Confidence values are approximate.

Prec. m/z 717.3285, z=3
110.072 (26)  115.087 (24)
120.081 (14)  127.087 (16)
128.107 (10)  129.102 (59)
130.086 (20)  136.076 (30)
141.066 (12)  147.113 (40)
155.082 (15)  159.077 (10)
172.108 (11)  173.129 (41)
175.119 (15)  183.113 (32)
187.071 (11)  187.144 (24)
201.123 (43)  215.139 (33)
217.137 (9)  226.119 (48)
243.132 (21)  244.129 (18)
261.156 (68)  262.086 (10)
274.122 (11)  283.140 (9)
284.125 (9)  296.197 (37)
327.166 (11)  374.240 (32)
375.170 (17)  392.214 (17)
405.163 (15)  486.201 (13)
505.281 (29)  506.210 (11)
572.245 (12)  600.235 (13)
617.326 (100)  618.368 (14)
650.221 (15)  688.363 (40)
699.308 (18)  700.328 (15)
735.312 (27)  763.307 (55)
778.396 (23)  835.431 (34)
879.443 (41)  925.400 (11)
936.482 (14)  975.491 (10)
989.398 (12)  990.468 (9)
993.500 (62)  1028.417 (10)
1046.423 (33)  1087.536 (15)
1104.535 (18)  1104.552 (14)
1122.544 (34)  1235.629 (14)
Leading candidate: LSM[Oxidation]DHYPEGPQTC[Carbamidomethyl]LMINK
P(correct): 99%
PTMs: oxidation on M3 and carbamidomethylation on C13; Elemental formula: C91H144N24O30S3; Calculated monoisotopic mass: 2148.9642 Da; Measured neutral mass: 2148.964 Da; Order not shown by the fragments: L1-S2, M3-Y6, P7-E8
Labelled peaks:
110.072 (26) [Imm-H]  115.087 (24) [none]
120.081 (14) [none]  127.087 (16) [internal GP-28]
128.107 (10) [none]  129.102 (59) [y1-18]
130.086 (20) [y1-17]  136.076 (30) [Imm-Y]
141.066 (12) [none]  147.113 (40) [y1]
155.082 (15) [internal GP]  159.077 (10) [internal EG-28]
172.108 (11) [none]  173.129 (41) [a2]
175.119 (15) [none]  183.113 (32) [b2-18]
187.071 (11) [internal EG]  187.144 (24) [none]
201.123 (43) [b2]  215.139 (33) [none]
217.137 (9) [none]  226.119 (48) [internal PQ]
243.132 (21) [none]  244.129 (18) [y2-17]
261.156 (68) [y2]  262.086 (10) [internal TC[Carbamidomethyl]]
274.122 (11) [internal C[Carbamidomethyl]L]  283.140 (9) [internal GPQ]
284.125 (9) [internal PEG]  296.197 (37) [none]
327.166 (11) [internal PQT]  374.240 (32) [y3]
375.170 (17) [internal TC[Carbamidomethyl]L]  392.214 (17) [none]
405.163 (15) [internal C[Carbamidomethyl]LM]  486.201 (13) [b8-18^2]
505.281 (29) [y4]  506.210 (11) [internal TC[Carbamidomethyl]LM]
572.245 (12) [b10^2]  600.235 (13) [none]
617.326 (100) [none]  618.368 (14) [y5]
650.221 (15) [none]  688.363 (40) [none]
699.308 (18) [b6-64]  700.328 (15) [none]
735.312 (27) [a6]  763.307 (55) [b6]
778.396 (23) [y6]  835.431 (34) [none]
879.443 (41) [y7]  925.400 (11) [b8-64]
936.482 (14) [none]  975.491 (10) [none]
989.398 (12) [b8]  990.468 (9) [y8-17]
993.500 (62) [none]  1028.417 (10) [b9-18]
1046.423 (33) [b9]  1087.536 (15) [y9-17]
1104.535 (18) [none]  1104.552 (14) [y9]
1122.544 (34) [none]  1235.629 (14) [none]

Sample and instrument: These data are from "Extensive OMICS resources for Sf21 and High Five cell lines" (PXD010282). Organisms in this study: Spodoptera frugiperda and Trichoplusia ni. Experimental condition: strain: Sf21; material: cells; extract: tryptic peptides, high pH reversed-phase prefractionated; method: MaxQuant Andromeda peak list, HCD FTMS. Proteolytic enzyme: trypsin. Charge deconvolution was applied to those fragments whose charge was readable.